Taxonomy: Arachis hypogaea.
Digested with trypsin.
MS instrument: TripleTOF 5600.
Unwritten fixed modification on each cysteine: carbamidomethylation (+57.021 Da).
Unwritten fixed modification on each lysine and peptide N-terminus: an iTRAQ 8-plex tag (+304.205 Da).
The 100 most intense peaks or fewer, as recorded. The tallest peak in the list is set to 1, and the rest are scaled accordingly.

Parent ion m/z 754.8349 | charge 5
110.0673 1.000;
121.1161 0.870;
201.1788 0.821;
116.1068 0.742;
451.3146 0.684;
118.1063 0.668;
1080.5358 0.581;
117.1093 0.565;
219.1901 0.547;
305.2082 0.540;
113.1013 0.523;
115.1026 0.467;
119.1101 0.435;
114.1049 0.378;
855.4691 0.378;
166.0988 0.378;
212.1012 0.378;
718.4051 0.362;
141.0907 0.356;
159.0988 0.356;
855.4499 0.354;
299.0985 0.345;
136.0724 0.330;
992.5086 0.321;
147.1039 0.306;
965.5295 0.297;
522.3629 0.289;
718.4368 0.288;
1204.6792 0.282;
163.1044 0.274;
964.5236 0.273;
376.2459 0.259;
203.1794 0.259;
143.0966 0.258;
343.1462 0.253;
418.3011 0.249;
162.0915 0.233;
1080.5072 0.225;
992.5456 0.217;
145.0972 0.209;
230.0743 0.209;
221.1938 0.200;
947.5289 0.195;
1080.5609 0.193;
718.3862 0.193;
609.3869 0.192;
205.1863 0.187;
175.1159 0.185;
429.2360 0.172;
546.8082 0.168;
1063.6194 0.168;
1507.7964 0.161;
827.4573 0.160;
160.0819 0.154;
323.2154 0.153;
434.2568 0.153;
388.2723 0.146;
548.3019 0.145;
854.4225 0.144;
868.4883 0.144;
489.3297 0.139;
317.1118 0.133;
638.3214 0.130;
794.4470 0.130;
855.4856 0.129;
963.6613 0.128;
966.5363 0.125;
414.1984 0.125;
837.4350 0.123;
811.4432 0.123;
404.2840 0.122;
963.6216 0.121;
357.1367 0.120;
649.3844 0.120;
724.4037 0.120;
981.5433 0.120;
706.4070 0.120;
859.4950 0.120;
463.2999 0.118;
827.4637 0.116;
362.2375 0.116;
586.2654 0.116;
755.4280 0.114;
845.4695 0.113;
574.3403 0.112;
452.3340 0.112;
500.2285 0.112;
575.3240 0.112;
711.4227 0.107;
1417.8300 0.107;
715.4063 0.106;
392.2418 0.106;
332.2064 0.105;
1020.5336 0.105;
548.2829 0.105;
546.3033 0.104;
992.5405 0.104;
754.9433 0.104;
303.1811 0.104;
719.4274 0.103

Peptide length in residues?
Length: 27 residues.

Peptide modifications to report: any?
No.

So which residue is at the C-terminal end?
Lysine, K.

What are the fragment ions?
451.3146 -> y1, 522.3629 -> y2, 609.3869 -> y3, 724.4037 -> y4, 811.4432 -> y5, 965.5295 -> y7, 1507.7964 -> y12, 376.2459 -> b1, 489.3297 -> b2, 718.4051 -> b4, 855.4691 -> b5, 992.5086 -> b6, 546.3033 -> b7++, 1204.6792 -> b8, 859.4950 -> b13++, 706.4070 -> y4-H2O, 947.5289 -> y7-H2O, 715.4063 -> b10-NH3++, 827.4637 -> a5, 964.5236 -> a6, 343.1462 -> internal PNM, 463.2999 -> internal HVLL, 113.1013 -> tag reporter, 114.1049 -> tag reporter, 115.1026 -> tag reporter, 116.1068 -> tag reporter, 117.1093 -> tag reporter, 118.1063 -> tag reporter, 119.1101 -> tag reporter, 121.1161 -> tag reporter, 966.5363 -> y7 M+1

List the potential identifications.
ALNDHHVLLEGTLLKPNMVTPGSDSAK - 0.99

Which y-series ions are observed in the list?
y1, y2, y3, y4, y5, y7 and y12.

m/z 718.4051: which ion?
The signal at m/z 718.4051 corresponds to b4, namely the first 4 residues (ALND), charge 1+.

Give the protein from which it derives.
Fructose-bisphosphate aldolase (Ahy_A07g032979, T2B9M0), residues 211 to 237; the same sequence is also encoded elsewhere (other genes: 1).